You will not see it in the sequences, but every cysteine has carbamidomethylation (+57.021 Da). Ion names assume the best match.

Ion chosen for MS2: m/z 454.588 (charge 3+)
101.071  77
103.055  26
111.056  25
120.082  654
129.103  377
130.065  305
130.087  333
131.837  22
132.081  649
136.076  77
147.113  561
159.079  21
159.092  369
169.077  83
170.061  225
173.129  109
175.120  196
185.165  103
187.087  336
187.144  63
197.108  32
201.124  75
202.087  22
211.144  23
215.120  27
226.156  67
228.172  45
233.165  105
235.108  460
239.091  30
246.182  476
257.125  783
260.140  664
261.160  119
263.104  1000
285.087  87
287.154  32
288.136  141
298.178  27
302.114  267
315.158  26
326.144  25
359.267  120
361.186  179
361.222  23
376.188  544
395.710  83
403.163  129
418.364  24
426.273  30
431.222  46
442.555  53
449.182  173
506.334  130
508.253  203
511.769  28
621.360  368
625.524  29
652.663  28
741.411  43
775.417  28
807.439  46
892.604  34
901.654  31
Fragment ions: 175.12 = y(1) | 361.19 = y(3) | 508.25 = y(4) | 226.16 = b(2) | 426.27 = b(4) | 741.41 = b(7) | 120.08 = immonium F
Proposed peptide: KPSLLSDIFGER
ID confidence: 90%
Modifications: none | Intensity explained: 12% | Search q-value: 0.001 | From protein: ABC transporter, ATP-binding protein (FUT82_04210, A0A0B7GYK8) | Position in protein: 116-127 | Order taken from the database: K1-P2, S3-L4, L5-D7, G10-E11
Further peaks fit a co-eluting peptide: TWDFLVK (2+, m/z 454.75): 147.11 = y(1) | 246.18 = y(2) | 288.14 = b(2) | 359.27 = y(3) | 403.16 = b(3) | 506.33 = y(4) | 621.36 = y(5) | 807.44 = y(6)

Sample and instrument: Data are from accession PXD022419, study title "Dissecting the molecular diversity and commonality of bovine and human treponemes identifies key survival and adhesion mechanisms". Recorded for this sample: material: cell pellet. Digestion enzyme: trypsin. The experiment used Q Exactive as its mass spectrometer.